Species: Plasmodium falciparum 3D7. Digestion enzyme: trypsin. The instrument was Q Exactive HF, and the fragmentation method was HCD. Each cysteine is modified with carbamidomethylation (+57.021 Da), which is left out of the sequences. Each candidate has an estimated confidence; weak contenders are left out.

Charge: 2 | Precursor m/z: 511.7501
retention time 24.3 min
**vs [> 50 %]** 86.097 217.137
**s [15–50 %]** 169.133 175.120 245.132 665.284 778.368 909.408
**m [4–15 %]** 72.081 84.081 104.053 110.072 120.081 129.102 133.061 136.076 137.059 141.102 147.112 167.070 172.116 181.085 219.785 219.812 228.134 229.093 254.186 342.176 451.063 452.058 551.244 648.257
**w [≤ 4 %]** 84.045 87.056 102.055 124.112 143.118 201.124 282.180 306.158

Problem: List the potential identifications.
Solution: IMINNMMR
ID confidence: 99%
Runners-up: n/a

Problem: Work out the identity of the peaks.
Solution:
mz,ion
86.097,imm L/I
217.137,a2
778.368,y6
665.284,y5
909.408,y7
175.120,y1
245.132,b2
104.053,imm M
551.244,y4
342.176,int(INN)
229.093,int(NN)
228.134,int(IN)
648.257,y5-17
87.056,imm N
306.158,y2

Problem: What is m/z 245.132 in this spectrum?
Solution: The peak at m/z 245.132 is the ion b2, which here means the first 2 residues (IM), charge 1+.